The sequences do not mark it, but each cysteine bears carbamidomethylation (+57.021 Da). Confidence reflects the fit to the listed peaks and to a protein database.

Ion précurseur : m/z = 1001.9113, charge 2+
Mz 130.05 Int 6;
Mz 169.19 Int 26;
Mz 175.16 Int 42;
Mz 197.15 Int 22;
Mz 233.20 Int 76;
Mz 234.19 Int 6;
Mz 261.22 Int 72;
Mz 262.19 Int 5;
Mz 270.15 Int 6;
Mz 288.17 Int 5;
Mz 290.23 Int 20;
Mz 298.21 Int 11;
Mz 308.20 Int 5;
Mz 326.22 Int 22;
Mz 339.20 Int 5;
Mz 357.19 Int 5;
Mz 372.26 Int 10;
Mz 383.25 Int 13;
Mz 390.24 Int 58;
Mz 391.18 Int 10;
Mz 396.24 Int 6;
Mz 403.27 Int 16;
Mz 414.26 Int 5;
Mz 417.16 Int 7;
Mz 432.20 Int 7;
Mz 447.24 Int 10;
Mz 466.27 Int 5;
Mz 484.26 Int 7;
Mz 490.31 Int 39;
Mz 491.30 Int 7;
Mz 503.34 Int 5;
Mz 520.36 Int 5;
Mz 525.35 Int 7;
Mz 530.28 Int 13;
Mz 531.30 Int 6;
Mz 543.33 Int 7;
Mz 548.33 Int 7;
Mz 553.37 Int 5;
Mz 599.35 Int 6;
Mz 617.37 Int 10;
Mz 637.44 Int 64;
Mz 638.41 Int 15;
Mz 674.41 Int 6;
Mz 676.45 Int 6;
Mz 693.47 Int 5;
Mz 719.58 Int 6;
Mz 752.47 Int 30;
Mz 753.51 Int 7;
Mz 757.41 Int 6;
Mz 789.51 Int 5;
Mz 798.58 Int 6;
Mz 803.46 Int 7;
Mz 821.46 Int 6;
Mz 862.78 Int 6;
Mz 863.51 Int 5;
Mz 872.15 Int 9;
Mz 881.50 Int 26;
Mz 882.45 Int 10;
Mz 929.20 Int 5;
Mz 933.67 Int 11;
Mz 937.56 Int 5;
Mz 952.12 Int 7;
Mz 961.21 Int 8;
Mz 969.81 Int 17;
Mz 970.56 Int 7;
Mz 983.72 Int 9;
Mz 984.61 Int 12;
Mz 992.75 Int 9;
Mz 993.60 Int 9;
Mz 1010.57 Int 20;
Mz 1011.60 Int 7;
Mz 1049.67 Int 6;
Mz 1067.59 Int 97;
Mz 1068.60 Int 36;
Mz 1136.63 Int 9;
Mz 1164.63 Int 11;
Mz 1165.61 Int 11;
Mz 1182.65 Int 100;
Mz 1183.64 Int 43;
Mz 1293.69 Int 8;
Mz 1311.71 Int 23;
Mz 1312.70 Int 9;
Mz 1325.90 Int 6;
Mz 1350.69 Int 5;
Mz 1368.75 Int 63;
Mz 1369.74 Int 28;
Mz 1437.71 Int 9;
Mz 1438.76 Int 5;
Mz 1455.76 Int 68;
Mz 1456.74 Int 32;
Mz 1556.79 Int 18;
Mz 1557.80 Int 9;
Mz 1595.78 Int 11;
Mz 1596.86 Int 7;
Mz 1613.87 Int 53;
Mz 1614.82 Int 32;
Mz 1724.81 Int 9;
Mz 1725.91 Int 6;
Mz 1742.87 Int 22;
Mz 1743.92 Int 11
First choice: M[Oxidation]LEGTSGEN[Deamidated]GEEDFSIDR
Estimated confidence: 95%
Theoretical neutral mass: 2001.8109 Da | Bond coverage: 16 of 17 | Species: Toxoplasma gondii | Precursor neutral mass: 2001.808 Da | Residues the ladder does not order: M1-L2
Annotated peaks: 175.16 = y1; 233.20 = a2; 261.22 = b2; 290.23 = y2; 372.26 = b3-18; 390.24 = b3; 391.18 = b3 13C; 403.27 = y3; 447.24 = b4; 490.31 = y4; 491.30 = y4 13C; 520.36 = a5; 525.35 = y9-18(2+); 530.28 = b5-18; 548.33 = b5; 617.37 = b6-18; 637.44 = y5; 638.41 = y5 13C; 674.41 = b7-18; 752.47 = y6; 753.51 = y6 13C; 803.46 = b8-18; 821.46 = b8; 863.51 = y7-18; 872.15 = y16(2+); 881.50 = y7; 882.45 = y7 13C; 1010.57 = y8; 1011.60 = y8 13C; 1049.67 = y9-18; 1067.59 = y9; 1068.60 = y9 13C; 1164.63 = y10-18; 1165.61 = y10-17; 1182.65 = y10; 1183.64 = y10 13C; 1293.69 = y11-18; 1311.71 = y11; 1312.70 = y11 13C; 1350.69 = y12-18; 1368.75 = y12; 1369.74 = y12 13C; 1437.71 = y13-18; 1455.76 = y13; 1456.74 = y13 13C; 1556.79 = y14; 1557.80 = y14 13C; 1595.78 = y15-18; 1596.86 = y15-18 13C; 1613.87 = y15; 1614.82 = y15 13C; 1724.81 = y16-18; 1725.91 = y16-18 13C; 1742.87 = y16; 1743.92 = y16 13C

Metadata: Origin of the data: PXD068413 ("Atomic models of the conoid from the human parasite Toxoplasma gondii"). The sample was taken from Toxoplasma gondii. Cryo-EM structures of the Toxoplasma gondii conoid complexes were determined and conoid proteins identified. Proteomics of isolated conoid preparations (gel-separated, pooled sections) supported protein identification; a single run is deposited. The protease used was trypsin. For these measurements the instrument was Orbitrap Eclipse. The fragment scans are low resolution (about ±0.5 m/z).